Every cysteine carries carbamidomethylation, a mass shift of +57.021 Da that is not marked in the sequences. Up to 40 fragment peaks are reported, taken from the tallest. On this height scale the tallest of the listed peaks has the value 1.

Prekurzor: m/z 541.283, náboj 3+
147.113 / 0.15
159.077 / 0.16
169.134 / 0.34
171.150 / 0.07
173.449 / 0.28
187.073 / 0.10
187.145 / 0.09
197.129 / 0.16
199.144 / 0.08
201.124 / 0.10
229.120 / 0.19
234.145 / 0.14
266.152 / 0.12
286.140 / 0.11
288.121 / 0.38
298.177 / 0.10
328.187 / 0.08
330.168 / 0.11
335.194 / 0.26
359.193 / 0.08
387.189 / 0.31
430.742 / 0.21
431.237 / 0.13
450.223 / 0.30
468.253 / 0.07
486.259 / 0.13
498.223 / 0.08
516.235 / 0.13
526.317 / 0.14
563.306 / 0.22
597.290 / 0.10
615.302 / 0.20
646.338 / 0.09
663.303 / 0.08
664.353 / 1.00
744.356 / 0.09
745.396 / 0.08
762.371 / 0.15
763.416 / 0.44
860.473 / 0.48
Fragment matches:
- 147.11: y_1+ +K
- 234.15: y_2+ +S
- 335.19: y_3+ +T
- 450.22: y_4+ +D
- 563.31: y_5+ +L
- 664.35: y_6+ +T
- 763.42: y_7+ +V
- 860.47: y_8+ +P
- 430.74: y_8++
- 159.08: b_2+ +TG
- 288.12: b_3+ +E
- 387.19: b_4+ +V
- 486.26: b_5+ +V
- 615.30: b_6+ +E
- 762.37: b_7+ +F
- 646.34: y_6-H2O+
- 597.29: b_6-H2O+
- 744.36: b_7-H2O+
- 359.19: a_4+
- 169.13: int PV-CO
- 171.15: int VV-CO
- 187.07: int GE
- 197.13: int PV
- 199.14: int VV
- 201.12: int VT
- 229.12: int EV
- 286.14: int GEV
- 298.18: int PVT
- 328.19: int EVV
- 330.17: int TLD
Best hit: TGEVVEFPVTLDTSK, 99%
Molecular formula: C72H116N16O26; Calculated monoisotopic mass: 1620.8247 Da; Matched intensity: 84%; Bond coverage: 13 of 14; Taxon: Fusobacterium nucleatum; Order not shown by the fragments: T1-G2

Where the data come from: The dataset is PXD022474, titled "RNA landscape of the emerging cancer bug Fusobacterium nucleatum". Species sampled: Fusobacterium nucleatum subsp. nucleatum ATCC 23726. Proteins alkylated, acetone precipitated and trypsin digested; peptides desalted and analysed by nano LC-MS/MS on an Orbitrap Fusion with PicoView ion source. Conditions of this sample: strain: ATCC 23726. Enzymatic digestion was performed using trypsin. Acquisition details: instrument Orbitrap Fusion, fragmentation HCD.